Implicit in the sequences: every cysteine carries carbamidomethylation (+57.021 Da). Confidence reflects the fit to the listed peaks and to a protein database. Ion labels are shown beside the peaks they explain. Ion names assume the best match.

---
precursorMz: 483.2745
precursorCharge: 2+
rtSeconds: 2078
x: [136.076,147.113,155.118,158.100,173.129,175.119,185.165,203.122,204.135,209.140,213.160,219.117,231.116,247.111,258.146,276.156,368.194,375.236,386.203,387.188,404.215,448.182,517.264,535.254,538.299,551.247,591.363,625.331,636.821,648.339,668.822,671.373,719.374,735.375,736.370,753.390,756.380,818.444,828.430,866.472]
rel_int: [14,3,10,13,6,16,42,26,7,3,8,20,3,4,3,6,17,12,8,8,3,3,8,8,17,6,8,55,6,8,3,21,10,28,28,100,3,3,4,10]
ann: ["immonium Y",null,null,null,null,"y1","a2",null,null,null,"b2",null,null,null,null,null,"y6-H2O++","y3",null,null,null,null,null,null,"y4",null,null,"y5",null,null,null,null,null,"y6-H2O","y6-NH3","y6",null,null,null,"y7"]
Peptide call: VIQSYSIR
Certainty: very strong
Mods: none; Theoretical neutral mass: 964.5342 Da; Precursor mass error: +0.3 ppm; Cleavages seen: 6 of 7; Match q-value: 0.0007; From protein: Alpha-actinin-2 (Actn2, Q9JI91); Measured neutral mass: 964.534 Da

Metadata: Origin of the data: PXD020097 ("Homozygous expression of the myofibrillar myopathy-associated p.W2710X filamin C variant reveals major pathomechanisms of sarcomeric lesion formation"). Source organism: Mus musculus. The sample: material: soleus muscle fiber sarcoplasm, laser-microdissected; extract: tryptic digest. The proteins had been digested by trypsin. Instrument used: Q Exactive.